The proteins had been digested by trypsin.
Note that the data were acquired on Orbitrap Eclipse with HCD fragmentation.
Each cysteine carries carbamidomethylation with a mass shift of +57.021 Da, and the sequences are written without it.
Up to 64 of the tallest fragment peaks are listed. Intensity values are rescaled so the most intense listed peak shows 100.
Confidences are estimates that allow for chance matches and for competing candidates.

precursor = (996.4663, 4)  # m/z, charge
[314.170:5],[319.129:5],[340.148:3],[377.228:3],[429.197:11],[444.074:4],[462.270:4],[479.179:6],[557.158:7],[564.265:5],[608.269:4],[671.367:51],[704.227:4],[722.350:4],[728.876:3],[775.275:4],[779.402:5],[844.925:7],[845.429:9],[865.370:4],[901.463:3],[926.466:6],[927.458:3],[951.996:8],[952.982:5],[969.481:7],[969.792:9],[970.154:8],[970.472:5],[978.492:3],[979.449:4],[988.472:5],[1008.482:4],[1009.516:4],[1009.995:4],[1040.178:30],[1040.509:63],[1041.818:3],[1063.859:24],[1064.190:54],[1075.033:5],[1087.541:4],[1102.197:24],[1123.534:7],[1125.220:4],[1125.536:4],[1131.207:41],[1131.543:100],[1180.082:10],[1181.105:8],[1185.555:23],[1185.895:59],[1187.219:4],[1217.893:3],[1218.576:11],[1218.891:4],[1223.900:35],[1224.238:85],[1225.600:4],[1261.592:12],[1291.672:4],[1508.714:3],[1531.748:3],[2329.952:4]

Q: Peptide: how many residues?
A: 35 residues in total.

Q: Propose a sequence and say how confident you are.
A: AEIDYSDAPDEFRDPLMDTLMTDPVRLPSGTIMDR
Chance of being right: 0.98

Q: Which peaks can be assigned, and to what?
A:
671.37 → y12^2
728.88 → y13^2
779.40 → y14^2
844.93 → y15^2
901.46 → y16^2
952.00 → y17^2
1009.52 → y18^2
1075.03 → y19^2
1180.08 → y21^2
926.47 → y24^3
969.48 → y25^3
1040.18 → y27^3
1063.86 → y28^3
1102.20 → y29^3
1131.21 → y30^3
1185.56 → y31^3
1223.90 → y32^3
1261.59 → y33^3
314.17 → b3
429.20 → b4
865.37 → b8
845.43 → y15^2 13C
1040.51 → y27^3 13C
1064.19 → y28^3 13C
1131.54 → y30^3 13C
1185.90 → y31^3 13C
1224.24 → y32^3 13C

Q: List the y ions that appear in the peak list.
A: y12, y13, y14, y15, y16, y17, y18, y19, y21, y24, y25, y27, y28, y29, y30, y31, y32 and y33.

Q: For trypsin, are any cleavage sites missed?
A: Yes; the enzyme missed 2, after R13 and R26.

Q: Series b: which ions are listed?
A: b3, b4 and b8.